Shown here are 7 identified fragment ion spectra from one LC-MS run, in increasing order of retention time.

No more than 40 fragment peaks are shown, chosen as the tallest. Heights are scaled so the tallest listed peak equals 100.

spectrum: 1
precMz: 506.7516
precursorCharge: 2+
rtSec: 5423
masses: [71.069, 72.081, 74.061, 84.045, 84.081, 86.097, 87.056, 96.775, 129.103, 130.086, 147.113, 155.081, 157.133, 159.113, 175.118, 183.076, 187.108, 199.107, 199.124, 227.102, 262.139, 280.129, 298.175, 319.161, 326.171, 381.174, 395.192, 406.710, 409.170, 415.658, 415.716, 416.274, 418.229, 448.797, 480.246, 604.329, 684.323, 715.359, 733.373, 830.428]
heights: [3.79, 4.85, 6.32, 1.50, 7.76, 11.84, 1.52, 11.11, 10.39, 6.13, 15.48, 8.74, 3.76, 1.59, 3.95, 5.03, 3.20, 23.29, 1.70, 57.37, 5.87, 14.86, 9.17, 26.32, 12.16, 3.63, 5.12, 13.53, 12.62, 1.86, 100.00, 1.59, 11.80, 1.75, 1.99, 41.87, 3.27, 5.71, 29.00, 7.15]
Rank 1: (-17.03)-QAPEVSVGDK (almost certain)
Modified residues: cyclisation to pyroglutamate on the N-terminus; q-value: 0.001; Precursor neutral mass: 1011.489 Da
Fragment ions: 147.113: y1; 262.139: y2; 319.161: y3; 418.229: y4; 604.329: y6; 733.373: y7; 830.428: y8; 415.716: y8++; 183.076: b2; 280.129: b3; 409.170: b4; 129.103: y1-H2O; 130.086: y1-NH3; 715.359: y7-H2O; 406.710: y8-H2O++; 84.045: a1; 155.081: a2; 381.174: a4; 159.113: int(VS-CO); 187.108: int(VS); 199.107: int(PE-CO); 227.102: int(PE); 326.171: int(PEV); 72.081: Imm-V; 84.081: Imm-K-NH3

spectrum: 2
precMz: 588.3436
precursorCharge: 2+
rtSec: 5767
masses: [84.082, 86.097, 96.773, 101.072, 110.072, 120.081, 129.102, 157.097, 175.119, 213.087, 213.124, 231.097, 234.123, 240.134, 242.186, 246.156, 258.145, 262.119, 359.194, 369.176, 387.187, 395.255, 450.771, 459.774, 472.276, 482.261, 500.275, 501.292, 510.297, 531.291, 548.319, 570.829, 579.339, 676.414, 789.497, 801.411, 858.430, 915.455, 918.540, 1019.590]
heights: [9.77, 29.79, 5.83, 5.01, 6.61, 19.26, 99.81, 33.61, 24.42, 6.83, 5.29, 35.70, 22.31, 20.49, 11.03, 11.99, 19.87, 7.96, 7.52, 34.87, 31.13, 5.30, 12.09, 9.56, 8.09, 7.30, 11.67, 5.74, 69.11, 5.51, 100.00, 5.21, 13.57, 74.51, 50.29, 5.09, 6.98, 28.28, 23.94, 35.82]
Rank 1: GVTEIKPYLR (almost certain)
Modified residues: none; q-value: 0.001; Precursor neutral mass: 1174.673 Da
Fragment ions: 175.119: y1; 548.319: y4; 676.414: y5; 789.497: y6; 395.255: y6++; 918.540: y7; 459.774: y7++; 1019.590: y8; 510.297: y8++; 157.097: b2; 258.145: b3; 387.187: b4; 500.275: b5; 501.292: b9++; 531.291: y4-NH3; 450.771: y7-H2O++; 240.134: b3-H2O; 369.176: b4-H2O; 482.261: b5-H2O; 129.102: a2; 359.194: a4; 472.276: a5; 579.339: p-H2O++; 213.087: int(TE-H2O); 231.097: int(TE); 242.186: int(IK); 84.082: Imm-K-NH3; 86.097: Imm-L/I

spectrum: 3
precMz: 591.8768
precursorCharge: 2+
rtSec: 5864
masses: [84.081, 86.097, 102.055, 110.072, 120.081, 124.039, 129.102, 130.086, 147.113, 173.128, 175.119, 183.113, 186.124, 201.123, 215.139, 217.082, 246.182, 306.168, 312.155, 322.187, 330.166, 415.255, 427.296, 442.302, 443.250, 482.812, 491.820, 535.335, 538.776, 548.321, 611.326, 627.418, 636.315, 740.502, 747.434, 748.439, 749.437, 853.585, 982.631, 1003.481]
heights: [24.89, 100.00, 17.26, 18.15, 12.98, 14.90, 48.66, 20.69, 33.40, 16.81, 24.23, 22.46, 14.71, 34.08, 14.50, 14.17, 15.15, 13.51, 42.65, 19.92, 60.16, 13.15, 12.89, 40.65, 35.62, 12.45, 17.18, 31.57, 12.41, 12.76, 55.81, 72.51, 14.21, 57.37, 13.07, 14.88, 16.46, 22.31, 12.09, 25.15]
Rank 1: LSELLGKPVVK (almost certain)
Modified residues: none; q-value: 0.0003; Precursor neutral mass: 1181.739 Da
Fragment ions: 147.113: y1; 246.182: y2; 442.302: y4; 627.418: y6; 740.502: y7; 853.585: y8; 427.296: y8++; 982.631: y9; 491.820: y9++; 535.335: y10++; 201.123: b2; 330.166: b3; 443.250: b4; 129.102: y1-H2O; 130.086: y1-NH3; 482.812: y9-H2O++; 183.113: b2-H2O; 312.155: b3-H2O; 173.128: a2; 415.255: a4; 186.124: int(GK); 217.082: int(SE); 84.081: Imm-K-NH3; 86.097: Imm-L/I; 102.055: Imm-E

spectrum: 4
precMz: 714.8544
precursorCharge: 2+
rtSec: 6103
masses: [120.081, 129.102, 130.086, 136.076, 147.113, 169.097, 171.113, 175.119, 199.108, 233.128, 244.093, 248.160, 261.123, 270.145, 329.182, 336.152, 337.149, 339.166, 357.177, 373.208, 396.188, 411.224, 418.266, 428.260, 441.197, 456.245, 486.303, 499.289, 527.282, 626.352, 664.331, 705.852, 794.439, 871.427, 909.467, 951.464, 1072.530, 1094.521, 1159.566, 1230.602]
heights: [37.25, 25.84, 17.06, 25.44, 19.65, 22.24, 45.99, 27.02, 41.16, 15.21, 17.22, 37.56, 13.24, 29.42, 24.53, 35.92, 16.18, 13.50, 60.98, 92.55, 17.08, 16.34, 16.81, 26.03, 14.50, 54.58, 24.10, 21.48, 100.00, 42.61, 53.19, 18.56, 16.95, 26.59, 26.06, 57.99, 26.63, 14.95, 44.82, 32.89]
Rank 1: SPASYEYNVAVTK (highly likely)
Modified residues: none; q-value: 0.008; Precursor neutral mass: 1427.694 Da
Fragment ions: 147.113: y1; 248.160: y2; 418.266: y4; 794.439: y7; 129.102: y1-H2O; 130.086: y1-NH3; 705.852: p-H2O++; 136.076: Imm-Y

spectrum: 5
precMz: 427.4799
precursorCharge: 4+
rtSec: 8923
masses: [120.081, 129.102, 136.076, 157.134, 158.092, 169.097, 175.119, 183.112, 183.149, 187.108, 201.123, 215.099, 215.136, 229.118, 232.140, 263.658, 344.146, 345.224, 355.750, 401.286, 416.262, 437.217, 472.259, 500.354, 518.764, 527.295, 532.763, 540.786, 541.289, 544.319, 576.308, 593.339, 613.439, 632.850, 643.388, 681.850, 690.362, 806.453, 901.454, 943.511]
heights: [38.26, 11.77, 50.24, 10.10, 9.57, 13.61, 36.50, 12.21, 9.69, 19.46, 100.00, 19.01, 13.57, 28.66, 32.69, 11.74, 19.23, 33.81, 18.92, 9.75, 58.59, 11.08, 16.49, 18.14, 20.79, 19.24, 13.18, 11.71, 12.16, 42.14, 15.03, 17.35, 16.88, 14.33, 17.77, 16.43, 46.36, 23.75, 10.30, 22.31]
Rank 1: VDLDLAHHYVQALGR (almost certain)
Modified residues: none; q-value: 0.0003; Precursor neutral mass: 1705.890 Da
Fragment ions: 175.119: y1; 232.140: y2; 345.224: y3; 416.262: y4; 544.319: y5; 643.388: y6; 806.453: y7; 943.511: y8; 472.259: y8++; 540.786: y9++; 576.308: y10++; 632.850: y11++; 690.362: y12++; 901.454: b8; 532.763: b9++; 681.850: b12++; 158.092: y1-NH3; 527.295: y5-NH3; 187.108: a2; 201.123: int(DL-CO); 229.118: int(DL); 344.146: int(DLD); 437.217: int(DLAH); 136.076: Imm-Y; 541.289: y9++ isotope

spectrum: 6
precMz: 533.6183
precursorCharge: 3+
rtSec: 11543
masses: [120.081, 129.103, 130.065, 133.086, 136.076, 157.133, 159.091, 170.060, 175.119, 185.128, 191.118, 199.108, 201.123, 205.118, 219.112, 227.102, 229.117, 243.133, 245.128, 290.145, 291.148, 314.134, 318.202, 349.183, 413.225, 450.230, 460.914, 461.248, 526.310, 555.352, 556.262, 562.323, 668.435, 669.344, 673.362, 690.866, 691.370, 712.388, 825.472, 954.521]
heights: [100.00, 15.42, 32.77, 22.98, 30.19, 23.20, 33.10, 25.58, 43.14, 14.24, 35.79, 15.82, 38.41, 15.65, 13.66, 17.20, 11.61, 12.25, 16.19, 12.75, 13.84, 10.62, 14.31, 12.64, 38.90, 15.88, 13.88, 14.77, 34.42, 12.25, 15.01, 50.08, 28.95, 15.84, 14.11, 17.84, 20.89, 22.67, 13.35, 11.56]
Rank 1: FAPESLELWITHR (almost certain)
Modified residues: none; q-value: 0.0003; Precursor neutral mass: 1597.833 Da
Fragment ions: 175.119: y1; 413.225: y3; 526.310: y4; 712.388: y5; 825.472: y6; 954.521: y7; 690.866: y11++; 460.914: y11+++; 219.112: b2; 191.118: a2; 314.134: int(PES); 556.262: int(PESLE); 669.344: int(PESLEL); 120.081: Imm-F; 159.091: Imm-W; 461.248: y11+++ isotope; 691.370: y11++ isotope

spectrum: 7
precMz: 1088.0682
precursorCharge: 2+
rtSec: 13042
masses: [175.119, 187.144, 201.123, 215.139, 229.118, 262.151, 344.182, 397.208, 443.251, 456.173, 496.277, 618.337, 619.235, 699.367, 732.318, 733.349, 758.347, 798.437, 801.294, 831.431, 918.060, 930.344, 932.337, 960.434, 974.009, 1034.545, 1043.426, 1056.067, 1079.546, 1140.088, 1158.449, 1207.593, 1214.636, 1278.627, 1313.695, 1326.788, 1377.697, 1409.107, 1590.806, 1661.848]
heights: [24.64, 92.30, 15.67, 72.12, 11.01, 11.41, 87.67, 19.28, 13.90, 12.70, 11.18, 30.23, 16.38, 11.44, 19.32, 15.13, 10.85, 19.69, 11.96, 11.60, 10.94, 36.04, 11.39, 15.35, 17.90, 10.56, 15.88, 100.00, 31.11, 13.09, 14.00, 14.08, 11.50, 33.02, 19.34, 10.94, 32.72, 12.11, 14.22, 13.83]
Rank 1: LDVSVANVVAQAM(+15.99)KEWATAR (almost certain)
Modified residues: oxidation on M13; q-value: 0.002; Precursor neutral mass: 2174.122 Da
Fragment ions: 175.119: y1; 1207.593: y10; 1278.627: y11; 1377.697: y12; 1590.806: y14; 1661.848: y15; 831.431: y15++; 974.009: y18++; 229.118: b2; 699.367: b7; 798.437: b8; 1214.636: y11-CH4SO; 1313.695: y12-CH4SO; 397.208: b4-H2O; 496.277: b5-H2O; 201.123: a2; 1056.067: p-CH4SO++

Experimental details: The peptides result from digestion with trypsin. Instrument: Q Exactive; fragmentation: HCD.